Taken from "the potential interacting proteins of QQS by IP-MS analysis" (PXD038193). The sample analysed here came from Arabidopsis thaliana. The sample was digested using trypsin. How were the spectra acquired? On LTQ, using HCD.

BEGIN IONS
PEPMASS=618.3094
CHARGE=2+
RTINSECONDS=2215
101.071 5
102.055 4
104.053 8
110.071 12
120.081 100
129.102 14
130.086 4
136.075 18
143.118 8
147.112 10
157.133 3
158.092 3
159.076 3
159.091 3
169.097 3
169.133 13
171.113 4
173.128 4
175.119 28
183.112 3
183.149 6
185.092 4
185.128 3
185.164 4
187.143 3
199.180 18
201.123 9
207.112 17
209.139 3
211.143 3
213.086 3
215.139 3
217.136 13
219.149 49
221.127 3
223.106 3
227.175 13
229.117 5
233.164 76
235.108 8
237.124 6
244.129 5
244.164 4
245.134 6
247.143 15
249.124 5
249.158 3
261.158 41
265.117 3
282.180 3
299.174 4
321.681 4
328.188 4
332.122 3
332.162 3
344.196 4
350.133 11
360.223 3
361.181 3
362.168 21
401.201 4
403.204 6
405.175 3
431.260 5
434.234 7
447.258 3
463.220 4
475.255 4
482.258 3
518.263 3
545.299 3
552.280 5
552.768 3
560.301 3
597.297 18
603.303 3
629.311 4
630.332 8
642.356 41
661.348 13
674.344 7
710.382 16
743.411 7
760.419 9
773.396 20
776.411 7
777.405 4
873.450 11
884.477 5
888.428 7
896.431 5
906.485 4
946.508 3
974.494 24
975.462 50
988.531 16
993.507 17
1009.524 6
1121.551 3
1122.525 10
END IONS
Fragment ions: y1 175.119 | y3 361.181 | y5 545.299 | y6 642.356 | y6^2 321.681 | y7 773.396 | y8 888.428 | y9 975.462 | y10 1122.525 | b2 261.158 | b4 463.220 | y1-NH3 158.092 | y10-H2O^2 552.768 | a2 233.164 | int(PAL) 282.180 | int(FSD-H2O) 332.122 | int(FSD) 350.133 | Imm-M 104.053 | Imm-F 120.081
Candidates:
1. IFSDMPALADR [high, 99%]
Matched intensity: 41%; Bond coverage: 8 of 10; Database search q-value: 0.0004; Precursor neutral mass: 1234.604 Da; Residues the ladder does not order: A7-L8, A9-D10